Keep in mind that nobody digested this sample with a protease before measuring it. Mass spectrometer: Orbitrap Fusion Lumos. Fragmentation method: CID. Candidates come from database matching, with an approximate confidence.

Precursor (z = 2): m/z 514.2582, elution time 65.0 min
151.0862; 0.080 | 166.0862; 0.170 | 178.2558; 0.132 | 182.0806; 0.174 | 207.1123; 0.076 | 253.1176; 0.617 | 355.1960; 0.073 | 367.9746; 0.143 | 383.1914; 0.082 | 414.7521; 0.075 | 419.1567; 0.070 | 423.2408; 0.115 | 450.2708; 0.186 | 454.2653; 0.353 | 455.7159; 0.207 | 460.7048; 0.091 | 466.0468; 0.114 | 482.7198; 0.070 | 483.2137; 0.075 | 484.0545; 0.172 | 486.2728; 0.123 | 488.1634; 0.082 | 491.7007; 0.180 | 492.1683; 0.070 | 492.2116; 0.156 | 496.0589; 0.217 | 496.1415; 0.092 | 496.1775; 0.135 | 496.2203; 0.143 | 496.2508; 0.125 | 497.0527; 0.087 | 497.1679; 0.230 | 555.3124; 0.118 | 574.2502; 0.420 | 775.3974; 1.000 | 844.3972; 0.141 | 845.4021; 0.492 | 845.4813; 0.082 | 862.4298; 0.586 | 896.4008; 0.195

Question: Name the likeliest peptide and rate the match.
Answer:
#1 VPASVTGYSF (firm, 99%)

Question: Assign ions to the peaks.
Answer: 166.09 [y1] | 253.12 [y2] | 355.20 [b4] | 454.27 [b5] | 555.31 [b6] | 574.25 [y5] | 775.40 [b8] | 862.43 [b9]